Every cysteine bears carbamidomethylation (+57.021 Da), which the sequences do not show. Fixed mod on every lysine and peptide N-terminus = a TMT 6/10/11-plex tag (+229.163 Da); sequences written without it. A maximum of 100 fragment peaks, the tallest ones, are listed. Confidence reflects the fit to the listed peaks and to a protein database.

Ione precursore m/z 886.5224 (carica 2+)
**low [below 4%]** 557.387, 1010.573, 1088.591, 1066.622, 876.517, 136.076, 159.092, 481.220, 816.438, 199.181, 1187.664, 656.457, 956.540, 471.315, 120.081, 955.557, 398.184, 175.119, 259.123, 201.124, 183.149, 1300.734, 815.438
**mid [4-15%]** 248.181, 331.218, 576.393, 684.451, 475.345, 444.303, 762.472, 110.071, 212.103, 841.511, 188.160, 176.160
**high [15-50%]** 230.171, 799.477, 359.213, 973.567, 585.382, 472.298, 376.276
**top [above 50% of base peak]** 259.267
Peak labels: 159.092 is immonium W, 201.124 is internal TV, 212.103 is internal PN, 230.171 is intact tag, 331.218 is a1, 359.213 is b1, 376.276 is y1, 398.184 is internal PNW, 444.303 is a2, 472.298 is b2, 475.345 is y2, 557.387 is a3, 576.393 is y3, 585.382 is b3, 656.457 is a4, 684.451 is b4, 762.472 is y4, 799.477 is b5, 876.517 is y5, 955.557 is y6-18, 956.540 is y6-17, 973.567 is y6, 1010.573 is b7, 1088.591 is y7, 1187.664 is y8
First choice: EILVDPNWTVK
Posterior probability: 0.99
Other contenders: n/a
Formula: C77[13C]8H136N16[15N]2O22; Precursor mass error: +0.9 ppm; Bonds covered: 10 of 10; From protein: Probable NADH-dependent flavin oxidoreductase YqiG (yqiG, P54524); Residues: 320-330; Measured neutral mass: 1771.030 Da

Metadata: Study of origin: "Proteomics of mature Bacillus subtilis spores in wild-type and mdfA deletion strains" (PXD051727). Sample organism: Bacillus subtilis PY79. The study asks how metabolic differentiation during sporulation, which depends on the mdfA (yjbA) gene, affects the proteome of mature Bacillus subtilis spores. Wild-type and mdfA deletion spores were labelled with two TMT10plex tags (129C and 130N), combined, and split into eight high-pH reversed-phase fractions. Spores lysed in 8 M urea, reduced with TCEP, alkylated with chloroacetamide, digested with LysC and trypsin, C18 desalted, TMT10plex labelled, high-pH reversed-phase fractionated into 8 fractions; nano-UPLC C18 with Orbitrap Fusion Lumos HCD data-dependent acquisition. Conditions of this sample: strain: PY79; material: mature spores; extract: high pH reversed-phase peptide fraction; fraction: 5. Enzymatic digestion was performed using trypsin.